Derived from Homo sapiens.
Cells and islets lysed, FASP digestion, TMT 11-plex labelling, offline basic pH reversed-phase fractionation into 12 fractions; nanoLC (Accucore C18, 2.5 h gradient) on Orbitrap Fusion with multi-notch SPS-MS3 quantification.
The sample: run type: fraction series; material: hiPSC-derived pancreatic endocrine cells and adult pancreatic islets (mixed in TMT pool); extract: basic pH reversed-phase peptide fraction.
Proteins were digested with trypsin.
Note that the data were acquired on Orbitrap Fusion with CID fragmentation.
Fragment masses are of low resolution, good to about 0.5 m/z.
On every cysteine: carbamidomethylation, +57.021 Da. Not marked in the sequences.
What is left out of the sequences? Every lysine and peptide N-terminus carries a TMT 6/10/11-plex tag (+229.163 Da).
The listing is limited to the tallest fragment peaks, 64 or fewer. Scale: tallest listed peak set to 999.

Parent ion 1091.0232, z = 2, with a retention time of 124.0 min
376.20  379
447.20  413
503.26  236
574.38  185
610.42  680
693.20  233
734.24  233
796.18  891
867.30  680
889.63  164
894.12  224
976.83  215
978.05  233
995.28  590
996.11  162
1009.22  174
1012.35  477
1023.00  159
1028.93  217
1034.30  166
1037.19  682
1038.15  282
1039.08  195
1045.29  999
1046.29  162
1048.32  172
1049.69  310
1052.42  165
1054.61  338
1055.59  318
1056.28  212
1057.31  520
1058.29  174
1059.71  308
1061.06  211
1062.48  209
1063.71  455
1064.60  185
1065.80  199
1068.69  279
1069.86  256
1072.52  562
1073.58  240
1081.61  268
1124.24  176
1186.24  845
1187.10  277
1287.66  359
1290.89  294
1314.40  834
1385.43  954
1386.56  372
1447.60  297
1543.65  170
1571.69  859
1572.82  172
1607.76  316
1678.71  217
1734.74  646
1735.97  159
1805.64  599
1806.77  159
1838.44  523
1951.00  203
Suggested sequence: LCACCYEQAWYAK [confident, 99%]
Mods: only the fixed ones
Monoisotopic mass: 2180.0259 Da
Matched intensity: 57%
Bonds covered: 12 of 12
Protein's organism: Homo sapiens
Observed mass: 2180.032 Da
Stretches of unproven order: none
Peak assignments: 376.20: y(1); 447.20: y(2); 610.42: y(3); 796.18: y(4); 867.30: y(5); 995.28: y(6); 1124.24: y(7); 1287.66: y(8); 1447.60: y(9); 1607.76: y(10); 1678.71: y(11); 1838.44: y(12); 503.26: b(2); 574.38: b(3); 734.24: b(4); 894.12: b(5); 1057.31: b(6); 1186.24: b(7); 1314.40: b(8); 1385.43: b(9); 1571.69: b(10); 1734.74: b(11); 1805.64: b(12); 996.11: y(6) 13C; 1058.29: b(6) 13C; 1187.10: b(7) 13C; 1386.56: b(9) 13C; 1572.82: b(10) 13C; 1806.77: b(12) 13C